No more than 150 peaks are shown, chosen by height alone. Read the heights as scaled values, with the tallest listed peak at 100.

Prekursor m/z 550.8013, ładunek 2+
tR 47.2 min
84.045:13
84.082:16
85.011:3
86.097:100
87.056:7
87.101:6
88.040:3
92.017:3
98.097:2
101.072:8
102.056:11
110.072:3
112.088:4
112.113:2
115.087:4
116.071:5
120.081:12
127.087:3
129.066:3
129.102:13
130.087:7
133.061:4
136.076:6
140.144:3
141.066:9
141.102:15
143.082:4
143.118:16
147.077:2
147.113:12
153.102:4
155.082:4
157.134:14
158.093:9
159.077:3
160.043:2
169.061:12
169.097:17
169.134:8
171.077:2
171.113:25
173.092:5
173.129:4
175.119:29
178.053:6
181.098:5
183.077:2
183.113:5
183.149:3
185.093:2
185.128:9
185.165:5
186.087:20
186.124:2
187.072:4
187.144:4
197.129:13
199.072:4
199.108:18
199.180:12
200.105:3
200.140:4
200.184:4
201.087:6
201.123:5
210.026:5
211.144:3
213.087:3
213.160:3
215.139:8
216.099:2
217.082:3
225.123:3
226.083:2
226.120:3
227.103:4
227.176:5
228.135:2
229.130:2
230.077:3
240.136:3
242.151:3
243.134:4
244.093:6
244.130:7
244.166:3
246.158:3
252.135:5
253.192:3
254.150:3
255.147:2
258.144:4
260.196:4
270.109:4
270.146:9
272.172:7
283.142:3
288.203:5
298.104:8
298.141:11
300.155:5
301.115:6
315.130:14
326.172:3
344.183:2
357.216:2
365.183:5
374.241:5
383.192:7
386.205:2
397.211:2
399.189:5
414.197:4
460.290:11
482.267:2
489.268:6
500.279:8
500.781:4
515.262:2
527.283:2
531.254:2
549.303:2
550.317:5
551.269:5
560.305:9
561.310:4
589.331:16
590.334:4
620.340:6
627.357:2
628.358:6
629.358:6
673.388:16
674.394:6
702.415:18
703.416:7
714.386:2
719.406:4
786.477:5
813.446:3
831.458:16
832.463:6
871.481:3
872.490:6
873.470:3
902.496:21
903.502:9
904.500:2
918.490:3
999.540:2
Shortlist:
#1 TPAEIETLAR (99%)
Elemental formula: C47H81N13O17
Theoretical neutral mass: 1099.5873 Da
Precursor mass error: +0.6 ppm
Bond coverage: 8 of 9
Taxon: Mycolicibacterium smegmatis
Measured neutral mass: 1099.588 Da
Explained peaks:
| m/z | ion |
|---|---|
| 86.097 | imm. L/I |
| 175.119 | y1 |
| 171.113 | a2 |
| 902.496 | y8 |
| 199.108 | b2 |
| 702.415 | y6 |
| 589.331 | y5 |
| 831.458 | y7 |
| 84.045 | imm. E-H2O |
| 460.290 | y4 |
| 298.141 | internal PAE |
| 102.056 | imm. E |
| 158.093 | y1-NH3 |
| 903.502 | y8 13C |
| 270.146 | b3 |
| 500.279 | y9²⁺ |
| 703.416 | y6 13C |
| 87.101 | imm. L/I 13C |
| 832.463 | y7 13C |
| 399.189 | b4 |
| 252.135 | b3-H2O |
| 181.098 | b2-H2O |
| 590.334 | y5 13C |
| 500.781 | y9²⁺ 13C |
| 112.088 | imm. R-NH3 |
| 246.158 | y2 |
| 326.172 | internal IET-H2O |
| 242.151 | a3 |
| 813.446 | y7-H2O |
| 344.183 | internal IET |
| 229.130 | y2-NH3 |
| 999.540 | y9 |
| 904.500 | y8 13C2 |

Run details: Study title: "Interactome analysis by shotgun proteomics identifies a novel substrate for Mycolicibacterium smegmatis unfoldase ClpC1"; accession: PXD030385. The sample material stems from Mycolicibacterium smegmatis MC2 155. Sample details: strain: MC2155; treatment: anti-FLAG co-immunoprecipitation. The protease here was trypsin. Measured on Q Exactive.